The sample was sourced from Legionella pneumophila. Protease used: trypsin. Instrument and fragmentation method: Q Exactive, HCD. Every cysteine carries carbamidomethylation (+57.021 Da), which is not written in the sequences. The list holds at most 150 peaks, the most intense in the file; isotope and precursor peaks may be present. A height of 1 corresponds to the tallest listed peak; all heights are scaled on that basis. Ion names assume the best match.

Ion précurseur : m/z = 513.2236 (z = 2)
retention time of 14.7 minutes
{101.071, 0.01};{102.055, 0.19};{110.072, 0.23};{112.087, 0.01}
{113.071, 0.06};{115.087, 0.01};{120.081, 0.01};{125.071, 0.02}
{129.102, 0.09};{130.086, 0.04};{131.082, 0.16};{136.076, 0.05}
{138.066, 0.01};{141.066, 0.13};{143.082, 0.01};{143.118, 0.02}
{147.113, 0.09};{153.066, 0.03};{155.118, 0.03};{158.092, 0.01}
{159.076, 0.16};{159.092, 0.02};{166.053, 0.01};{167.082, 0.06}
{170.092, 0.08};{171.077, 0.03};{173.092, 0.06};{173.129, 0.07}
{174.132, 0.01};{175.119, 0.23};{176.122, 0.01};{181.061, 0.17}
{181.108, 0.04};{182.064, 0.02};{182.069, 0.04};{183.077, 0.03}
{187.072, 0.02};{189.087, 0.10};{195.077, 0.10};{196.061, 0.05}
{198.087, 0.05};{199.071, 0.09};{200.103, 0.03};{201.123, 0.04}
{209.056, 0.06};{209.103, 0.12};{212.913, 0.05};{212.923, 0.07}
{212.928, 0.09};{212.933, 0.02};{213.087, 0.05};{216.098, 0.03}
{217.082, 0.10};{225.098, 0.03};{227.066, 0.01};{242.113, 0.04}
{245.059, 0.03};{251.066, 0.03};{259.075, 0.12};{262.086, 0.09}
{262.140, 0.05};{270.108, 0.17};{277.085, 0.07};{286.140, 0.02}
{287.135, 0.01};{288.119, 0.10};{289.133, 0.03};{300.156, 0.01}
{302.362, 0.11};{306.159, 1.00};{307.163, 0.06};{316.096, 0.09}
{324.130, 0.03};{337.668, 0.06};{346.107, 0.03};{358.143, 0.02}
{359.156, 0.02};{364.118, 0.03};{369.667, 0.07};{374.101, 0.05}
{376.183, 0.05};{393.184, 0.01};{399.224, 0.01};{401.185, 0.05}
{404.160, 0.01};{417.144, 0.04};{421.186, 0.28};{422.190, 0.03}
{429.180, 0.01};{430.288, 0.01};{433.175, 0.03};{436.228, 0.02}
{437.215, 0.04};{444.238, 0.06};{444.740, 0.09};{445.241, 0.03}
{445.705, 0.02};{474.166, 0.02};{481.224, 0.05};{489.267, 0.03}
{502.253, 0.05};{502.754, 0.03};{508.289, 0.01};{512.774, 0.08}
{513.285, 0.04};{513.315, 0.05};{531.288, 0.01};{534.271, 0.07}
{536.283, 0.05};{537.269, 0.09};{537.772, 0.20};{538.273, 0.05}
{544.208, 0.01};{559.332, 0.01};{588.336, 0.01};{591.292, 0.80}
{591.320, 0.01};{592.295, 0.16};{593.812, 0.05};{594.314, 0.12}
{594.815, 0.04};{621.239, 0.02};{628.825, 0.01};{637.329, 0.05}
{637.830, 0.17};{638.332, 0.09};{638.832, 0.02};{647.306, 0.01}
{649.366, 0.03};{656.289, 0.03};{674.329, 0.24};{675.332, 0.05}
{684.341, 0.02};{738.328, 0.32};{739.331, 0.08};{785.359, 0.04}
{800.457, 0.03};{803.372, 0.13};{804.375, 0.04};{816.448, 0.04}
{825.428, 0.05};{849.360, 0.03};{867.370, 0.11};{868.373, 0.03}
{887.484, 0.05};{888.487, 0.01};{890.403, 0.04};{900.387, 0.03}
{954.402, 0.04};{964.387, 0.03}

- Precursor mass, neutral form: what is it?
  Neutral mass = 2 × (m/z − 1.00728) = 1024.433 Da.

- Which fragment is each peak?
  y1	175.119
y2	306.159
y3	421.186
y4	534.271
y5	591.292
y6	738.328
y6²⁺	369.667
y7	867.370
y8	954.402
b2	159.076
b3	288.119
y1-NH3	158.092
y2-NH3	289.133
y3-NH3	404.160
y6-CH4SO	674.329
y6-CH4SO²⁺	337.668
y7-CH4SO	803.372
y7-H2O	849.360
y8-CH4SO	890.403
b2-H2O	141.066
b3-H2O	270.108
b4-H2O	417.144
b5-H2O	474.166
b7-CH4SO	656.289
a2	131.082
p-CH4SO²⁺	481.224
SE-CO internal	189.087
SE-H2O internal	199.071
SE internal	217.082
EM(ox)-H2O internal	259.075
EM(ox) internal	277.085
GLD internal	286.140
SEM(ox)-H2O internal	346.107
SEM(ox) internal	364.118
M(ox)GLD internal	433.175
immonium E	102.055
immonium R-NH3	112.087
y1 M+1	176.122
y2 M+1	307.163
y3 M+1	422.190
y5 M+1	592.295
y6-CH4SO M+1	675.332
y6 M+1	739.331
y7-CH4SO M+1	804.375
y7 M+1	868.373

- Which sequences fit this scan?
  ASEM(ox)GLDMR
Probability correct: 99%
Likely co-fragmented peptide: HADLVLNDK, charge 2, m/z 512.78; its peaks: y1 147.113, b2 209.103, y2 262.140, b3 324.130, y3 376.183, b4 437.215, y4 489.267, b5 536.283, y5 588.336, b6 649.366, y7 816.448, y8 887.484